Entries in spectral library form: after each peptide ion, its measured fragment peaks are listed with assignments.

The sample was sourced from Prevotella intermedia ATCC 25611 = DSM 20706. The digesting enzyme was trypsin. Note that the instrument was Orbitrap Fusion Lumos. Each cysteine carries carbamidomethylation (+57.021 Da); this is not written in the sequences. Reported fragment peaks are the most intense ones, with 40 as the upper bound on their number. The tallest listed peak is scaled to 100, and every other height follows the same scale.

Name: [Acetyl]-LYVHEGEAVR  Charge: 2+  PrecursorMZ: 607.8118
86.096:4 "Imm-L/I"
110.071:32 "Imm-H"
128.107:42 "a1+"
136.075:11 "Imm-Y"
158.092:3 "y1-NH3+"
175.119:16 "y1+"
186.087:4
209.140:4 "VH-CO internal"
220.108:3
237.134:8 "VH internal"
245.165:13
267.109:8 "HE internal"
273.160:24
291.170:70 "a2+"
301.155:20 "b2-H2O+"
319.165:49 "b2+"
345.224:10 "y3+"
366.177:4 "VHE internal"
399.199:71 "y7++"
418.234:3 "b3+"
448.733:18 "y8++"
474.267:3 "y4+"
530.264:11 "y9++"
530.766:11 "y9++ isotope"
531.288:50 "y5+"
555.292:7 "b4+"
557.772:5
598.808:10 "prec-H2O++"
599.309:16
623.278:5
642.320:4 "y6-H2O+"
660.331:62 "y6+"
684.334:5 "b5+"
780.366:3 "y7-NH3+"
797.390:100 "y7+"
879.435:3 "y8-NH3+"
896.458:73 "y8+"
916.403:3
1059.521:12 "y9+"
1060.524:13 "y9+ isotope"
Match confidence: 85%

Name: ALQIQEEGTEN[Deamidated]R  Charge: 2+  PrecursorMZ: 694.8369
101.071:61 "Imm-Q"
129.102:9
147.113:10
157.133:87 "a2+"
175.119:27 "y1+"
185.128:76 "b2+"
197.128:12
214.155:21 "LQ-CO internal"
215.139:7
225.124:12
242.150:27 "LQ internal"
258.109:9 "QE internal"
272.135:14 "y2-H2O+"
290.146:34 "y2+"
313.187:93 "b3+"
314.171:19
353.182:16
361.208:8
419.189:10 "y3+"
426.271:10 "b4+"
576.274:12
577.259:47 "y5+"
593.770:25 "y10-H2O++"
664.373:11
688.291:7 "y6-H2O+"
705.317:12
706.301:47 "y6+"
817.334:17 "y7-H2O+"
834.358:23
835.344:73 "y7+"
927.383:7
945.390:30 "y8-H2O+"
946.382:49 "y8-NH3+"
962.417:26
963.403:100 "y8+"
1075.498:10
1076.486:96 "y9+"
1187.520:19 "y10-NH3+"
1204.541:22 "y10+"
1207.557:7
Match confidence: 98%

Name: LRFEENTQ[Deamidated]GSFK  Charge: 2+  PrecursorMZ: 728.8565
110.071:20
120.080:54 "Imm-F"
129.102:100 "y1-H2O+"
130.086:38 "y1-NH3+"
136.076:13
147.113:68 "y1+"
178.247:14
253.166:23 "b2-NH3+"
270.193:10 "b2+"
294.181:49 "y2+"
381.213:18 "y3+"
420.224:9 "y4-H2O+"
422.178:18
438.235:41 "y4+"
445.722:11 "b7++"
522.246:8
546.303:12 "b4+"
567.278:8 "y5+"
649.307:8
675.347:18 "b5+"
696.383:9
710.847:10
711.335:10
719.852:42 "prec-H2O++"
789.389:25 "b6+"
862.451:12
890.438:17 "b7+"
991.485:17 "a8+"
993.490:20
1019.477:52 "b8+"
1048.512:9 "a9+"
1055.519:12
1076.500:30 "b9+"
1135.536:32 "a10+"
1145.521:34 "b10-H2O+"
1163.531:66 "b10+"
1187.519:19 "y10+"
1282.604:42 "a11+"
1310.599:33 "b11+"
1328.616:15
Match confidence: 99%